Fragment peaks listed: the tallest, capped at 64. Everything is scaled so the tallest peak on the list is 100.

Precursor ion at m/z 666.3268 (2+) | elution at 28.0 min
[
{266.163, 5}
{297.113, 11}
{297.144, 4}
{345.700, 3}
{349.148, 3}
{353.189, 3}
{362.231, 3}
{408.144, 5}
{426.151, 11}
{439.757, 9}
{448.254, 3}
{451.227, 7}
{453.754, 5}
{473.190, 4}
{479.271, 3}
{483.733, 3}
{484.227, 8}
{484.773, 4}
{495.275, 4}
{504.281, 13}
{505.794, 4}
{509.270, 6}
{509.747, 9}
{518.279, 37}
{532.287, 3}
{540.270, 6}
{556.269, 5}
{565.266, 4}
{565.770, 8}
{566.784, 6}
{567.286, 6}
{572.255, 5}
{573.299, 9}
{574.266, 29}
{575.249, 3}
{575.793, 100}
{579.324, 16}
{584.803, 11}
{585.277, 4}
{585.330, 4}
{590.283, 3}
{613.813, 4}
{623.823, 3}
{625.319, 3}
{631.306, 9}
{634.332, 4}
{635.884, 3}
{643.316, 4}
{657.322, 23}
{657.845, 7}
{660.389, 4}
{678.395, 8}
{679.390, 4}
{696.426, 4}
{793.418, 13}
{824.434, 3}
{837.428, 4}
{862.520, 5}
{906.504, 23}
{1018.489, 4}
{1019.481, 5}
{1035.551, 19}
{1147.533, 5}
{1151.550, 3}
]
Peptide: ALEHKVDLEDY (secure, 99%)
Theoretical neutral mass: 1330.6405 Da; Explained intensity: 65%; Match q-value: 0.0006; Protein match: Fibrinogen alpha chain (FGA, P02672); Protein positions: 190-200; Species: Bos taurus; Peptide ends: one end was not made by the enzyme
Peak labels: {"internal-HK": 266.163, "y2": 297.113, "y3-H2O": 408.144, "y3": 426.151, "b4": 451.227, "b8++": 453.754, "internal-DLED": 473.190, "b9-H2O++": 509.270, "y8++": 509.747, "b9++": 518.279, "y9-H2O++": 565.266, "b10-H2O++": 566.784, "b10-NH3++": 567.286, "y9++": 574.266, "b10++": 575.793, "b5": 579.324, "p-H2O++": 657.322, "b6-H2O": 660.389, "b6": 678.395, "b7": 793.418, "b8": 906.504, "y8": 1018.489, "b9": 1035.551, "y9": 1147.533}

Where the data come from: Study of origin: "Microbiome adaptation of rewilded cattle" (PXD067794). Derived from Bos taurus. Experimental condition: material: feces; setting: rewilded free-ranging herd, forest and coastal foraging; extract: microbial cell protein, in-gel tryptic digest. Protease used: trypsin. Instrument: timsTOF Pro.